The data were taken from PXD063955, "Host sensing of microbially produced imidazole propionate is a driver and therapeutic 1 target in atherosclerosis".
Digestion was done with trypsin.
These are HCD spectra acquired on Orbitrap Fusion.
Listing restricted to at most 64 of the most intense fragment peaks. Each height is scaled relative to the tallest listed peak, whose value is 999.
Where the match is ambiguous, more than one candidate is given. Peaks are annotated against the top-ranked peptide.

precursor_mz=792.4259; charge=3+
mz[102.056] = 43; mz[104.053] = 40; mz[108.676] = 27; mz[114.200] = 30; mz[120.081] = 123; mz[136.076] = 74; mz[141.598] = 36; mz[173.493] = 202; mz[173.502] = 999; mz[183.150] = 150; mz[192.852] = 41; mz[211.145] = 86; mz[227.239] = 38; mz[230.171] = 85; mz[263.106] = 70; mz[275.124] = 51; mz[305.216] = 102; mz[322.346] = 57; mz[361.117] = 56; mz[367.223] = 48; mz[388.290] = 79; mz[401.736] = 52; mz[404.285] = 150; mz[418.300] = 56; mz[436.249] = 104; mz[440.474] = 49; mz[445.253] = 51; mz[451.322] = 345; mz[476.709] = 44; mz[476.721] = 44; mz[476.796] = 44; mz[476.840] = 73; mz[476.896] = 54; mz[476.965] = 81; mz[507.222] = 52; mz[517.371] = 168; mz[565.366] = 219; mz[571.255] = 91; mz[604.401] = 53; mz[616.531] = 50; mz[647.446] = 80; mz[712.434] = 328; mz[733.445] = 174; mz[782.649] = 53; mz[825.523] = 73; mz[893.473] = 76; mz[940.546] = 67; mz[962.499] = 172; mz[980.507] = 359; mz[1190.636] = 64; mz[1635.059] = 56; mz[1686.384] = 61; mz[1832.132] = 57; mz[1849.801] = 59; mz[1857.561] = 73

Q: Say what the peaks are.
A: immonium E (102.06), immonium M (104.05), immonium F (120.08), int(PL-CO) (183.15), int(PL) (211.15), cleaved tag (305.22), int(MND) (361.12), b1 (404.29), y1 (451.32), b2 (517.37), y2 (565.37), int(PLMND) (571.26), b3 (604.40), y3 (712.43), b4 (733.45), y4 (825.52), b5 (893.47), y5 (940.55), b6-H2O (962.50), b6 (980.51), b8 (1190.64)

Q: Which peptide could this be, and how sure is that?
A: [TMTpro]-VLSEC[Carbamidomethyl]SPLMNDIFNK[TMTpro] 0.99

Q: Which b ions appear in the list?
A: b1, b2, b3, b4, b5, b6 and b8.

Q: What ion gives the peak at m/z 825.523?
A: The annotation at m/z 825.523 is y4, which stands for the last 4 residues (IFNK), charge 1+.